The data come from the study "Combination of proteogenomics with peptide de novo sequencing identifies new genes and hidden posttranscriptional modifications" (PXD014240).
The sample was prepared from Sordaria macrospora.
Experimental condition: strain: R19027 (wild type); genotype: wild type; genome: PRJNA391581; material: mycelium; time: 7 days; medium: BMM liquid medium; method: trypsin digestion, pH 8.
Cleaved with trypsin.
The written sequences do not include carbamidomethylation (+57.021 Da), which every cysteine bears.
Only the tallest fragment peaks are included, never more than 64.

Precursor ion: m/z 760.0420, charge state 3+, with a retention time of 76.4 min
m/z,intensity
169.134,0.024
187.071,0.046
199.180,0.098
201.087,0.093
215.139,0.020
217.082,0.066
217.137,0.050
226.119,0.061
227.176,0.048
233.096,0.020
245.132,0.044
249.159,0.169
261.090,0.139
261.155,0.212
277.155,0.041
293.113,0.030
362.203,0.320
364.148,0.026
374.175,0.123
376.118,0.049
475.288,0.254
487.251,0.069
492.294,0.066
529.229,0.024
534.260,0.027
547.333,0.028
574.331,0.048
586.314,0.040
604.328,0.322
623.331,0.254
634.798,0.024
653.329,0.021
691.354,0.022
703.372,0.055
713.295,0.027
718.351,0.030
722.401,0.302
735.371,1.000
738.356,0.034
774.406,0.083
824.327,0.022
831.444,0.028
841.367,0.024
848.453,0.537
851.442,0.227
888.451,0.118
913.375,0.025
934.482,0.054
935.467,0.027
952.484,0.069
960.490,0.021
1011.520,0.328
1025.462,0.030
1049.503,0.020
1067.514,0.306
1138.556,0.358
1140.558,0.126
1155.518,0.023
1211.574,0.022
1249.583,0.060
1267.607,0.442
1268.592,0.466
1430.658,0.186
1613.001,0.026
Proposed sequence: ILQHMVETDAEYIMELTNK
How sure: 99%
Modified residues: none
Calculated monoisotopic mass: 2277.1021 Da
Share of listed intensity explained: 81%
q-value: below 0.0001
Protein: UTP--glucose-1-phosphate uridylyltransferase (SMACR_04810, A0A8S8ZWD4)
Protein's organism: Sordaria macrospora
Precursor neutral mass: 2277.104 Da
Order not fixed by the main ion series: Q3-H4, N18-K19
Fragment annotation: 187.071 int. DA, 199.180 a2+, 201.087 int. AE, 215.139 int. LT, 217.082 int. TD, 217.137 int. IM-CO, 227.176 b2+, 245.132 int. IM, 249.159 int. YI-CO, 261.155 y2+, 277.155 int. YI, 293.113 int. EY, 362.203 y3+, 364.148 int. AEY, 374.175 int. IME, 475.288 y4+, 492.294 b4+, 534.260 b9++, 586.314 y5-H2O+, 604.328 y5+, 623.331 b5+, 718.351 y6-NH3+, 722.401 b6+, 735.371 y6+, 848.453 y7+, 851.442 b7+, 934.482 b8-H2O+, 935.467 b8-NH3+, 952.484 b8+, 1011.520 y8+, 1049.503 b9-H2O+, 1067.514 b9+, 1138.556 b10+, 1140.558 y9+, 1249.583 b11-H2O+, 1267.607 b11+, 1430.658 b12+
Another precursor seems to contribute: MEDVLIGVFSNNANAEVAQTR (3+, m/z 760.05): 261.090 b2+, 376.118 b3+, 574.331 y5+, 703.372 y6+, 774.406 y7+, 888.451 y8+